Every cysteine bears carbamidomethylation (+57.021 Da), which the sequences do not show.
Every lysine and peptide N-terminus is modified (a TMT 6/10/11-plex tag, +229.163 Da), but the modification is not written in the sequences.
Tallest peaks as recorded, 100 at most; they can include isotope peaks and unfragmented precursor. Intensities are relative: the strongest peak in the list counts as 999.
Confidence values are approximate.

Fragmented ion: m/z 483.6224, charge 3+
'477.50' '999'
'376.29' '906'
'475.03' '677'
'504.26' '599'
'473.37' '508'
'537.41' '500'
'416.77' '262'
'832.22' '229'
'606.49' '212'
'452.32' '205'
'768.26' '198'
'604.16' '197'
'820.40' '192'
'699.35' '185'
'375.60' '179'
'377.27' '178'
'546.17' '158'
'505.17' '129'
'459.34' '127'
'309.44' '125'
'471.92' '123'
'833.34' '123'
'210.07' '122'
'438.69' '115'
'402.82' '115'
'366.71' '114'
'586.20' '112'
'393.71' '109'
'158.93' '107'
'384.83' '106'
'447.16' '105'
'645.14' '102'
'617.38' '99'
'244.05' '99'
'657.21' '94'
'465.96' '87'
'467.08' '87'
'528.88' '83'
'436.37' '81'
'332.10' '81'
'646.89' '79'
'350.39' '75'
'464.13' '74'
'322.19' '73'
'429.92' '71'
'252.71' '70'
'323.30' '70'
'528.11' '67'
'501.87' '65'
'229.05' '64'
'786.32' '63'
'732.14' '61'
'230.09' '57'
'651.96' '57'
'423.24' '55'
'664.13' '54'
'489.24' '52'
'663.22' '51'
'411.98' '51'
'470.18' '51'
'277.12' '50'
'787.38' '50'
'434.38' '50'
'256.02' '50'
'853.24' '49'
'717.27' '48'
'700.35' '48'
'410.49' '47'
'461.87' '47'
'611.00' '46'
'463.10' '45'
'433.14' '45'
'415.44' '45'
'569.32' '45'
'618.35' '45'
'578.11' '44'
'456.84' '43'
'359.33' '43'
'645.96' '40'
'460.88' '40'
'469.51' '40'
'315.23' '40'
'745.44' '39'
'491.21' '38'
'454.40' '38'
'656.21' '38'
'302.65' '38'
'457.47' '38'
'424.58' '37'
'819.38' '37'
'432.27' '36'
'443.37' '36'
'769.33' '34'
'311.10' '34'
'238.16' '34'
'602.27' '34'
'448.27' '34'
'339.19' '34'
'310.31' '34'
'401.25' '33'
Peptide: NLM[Oxidation]IDIQK
Confidence: 0.95
Mods: oxidation on M3; Chemical formula: C58[13C]8H115N13[15N]2O18S; Monoisotopic mass: 1447.8474 Da; Backbone bonds with an ion: 5 of 7; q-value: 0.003; Protein's organism: Homo sapiens; Observed mass: 1447.845 Da; Residues the ladder does not order: N1-M3
What each peak is: 477.50 parent-H2O 3+ | 376.29 y1 | 504.26 y2 | 473.37 b6 2+ | 537.41 b7 2+ | 416.77 b5 2+ | 832.22 b5 | 604.16 b3 | 699.35 b4-H2O | 377.27 y1 13C | 505.17 y2 13C | 833.34 b5 13C | 366.71 y4 2+ | 586.20 b3-H2O | 617.38 y3 | 717.27 b4 | 700.35 b4-H2O 13C | 618.35 y3 13C

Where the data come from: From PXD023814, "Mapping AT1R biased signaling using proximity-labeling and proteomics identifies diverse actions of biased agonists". The sample material stems from Homo sapiens. Conditions of this sample: material: cells (streptavidin-enriched proximity-labeled proteins); genotype: doxycycline-inducible AT1R-APEX overexpression; extract: biotin-streptavidin enrichment; method: TMT multiplexed labeling, Orbitrap. The peptides result from digestion with trypsin. Peptides were fragmented with CID. Fragments were measured at unit resolution, so match them within 0.5 m/z.